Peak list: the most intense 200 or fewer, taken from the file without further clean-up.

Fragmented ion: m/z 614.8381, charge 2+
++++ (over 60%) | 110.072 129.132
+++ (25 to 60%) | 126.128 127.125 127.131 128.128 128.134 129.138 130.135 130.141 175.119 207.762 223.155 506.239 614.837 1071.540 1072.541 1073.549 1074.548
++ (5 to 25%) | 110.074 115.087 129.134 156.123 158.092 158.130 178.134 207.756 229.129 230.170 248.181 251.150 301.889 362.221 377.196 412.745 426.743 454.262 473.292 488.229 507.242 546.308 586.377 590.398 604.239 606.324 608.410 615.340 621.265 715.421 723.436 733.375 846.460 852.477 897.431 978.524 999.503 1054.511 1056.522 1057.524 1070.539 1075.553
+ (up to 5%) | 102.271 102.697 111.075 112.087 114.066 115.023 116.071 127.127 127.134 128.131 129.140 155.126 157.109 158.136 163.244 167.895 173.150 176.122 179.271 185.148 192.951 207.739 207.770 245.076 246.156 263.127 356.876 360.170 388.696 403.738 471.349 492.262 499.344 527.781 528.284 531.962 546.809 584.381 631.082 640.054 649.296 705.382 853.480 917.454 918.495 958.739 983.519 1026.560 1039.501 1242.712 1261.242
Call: HLK(tmt)DEMAR
Assignment confidence: confident, 99%
Modified residues: a TMT 6/10/11-plex tag on K3 | Monoisotopic mass: 1227.6597 Da | Error: +1.6 ppm | Matched intensity: 71% | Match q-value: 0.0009 | From protein: Desmin (Des, P31001) | Taxon: Mus musculus | Observed mass: 1227.662 Da | Residues the ladder does not order: none
Annotated peaks:
mz,ion
175.12,y1
246.16,y2
377.20,y3
506.24,y4
621.27,y5
978.52,y6
546.31,y7++
251.15,b2
608.41,b3
723.44,b4
362.22,b4++
852.48,b5
426.74,b5++
983.52,b6
492.26,b6++
527.78,b7++
157.11,y1-H2O
158.09,y1-NH3
229.13,y2-NH3
360.17,y3-NH3
488.23,y4-H2O
604.24,y5-NH3
590.40,b3-H2O
223.16,a2
606.32,p-NH3++
614.84,p++
245.08,internal-DE
471.35,internal-LK(tmt)
473.29,internal-K(tmt)D
586.38,internal-LK(tmt)D
715.42,internal-LK(tmt)DE
733.38,internal-K(tmt)DEM
110.07,H immonium
112.09,R-NH3 immonium
230.17,tag ion
126.13,reporter
127.13,reporter
127.13,reporter
127.13,reporter
127.13,reporter
128.13,reporter
128.13,reporter
128.13,reporter
129.13,reporter
129.13,reporter
129.14,reporter
129.14,reporter
130.14,reporter
130.14,reporter
111.08,H immonium isotope
176.12,y1 isotope
507.24,y4 isotope
528.28,b7++ isotope
546.81,y7++ isotope
615.34,p++ isotope
853.48,b5 isotope

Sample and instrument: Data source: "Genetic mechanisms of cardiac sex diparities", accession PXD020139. The sample was obtained from Mus musculus. Proteins were subjected to digestion with trypsin. MS instrument: Q Exactive HF | fragmentation: HCD.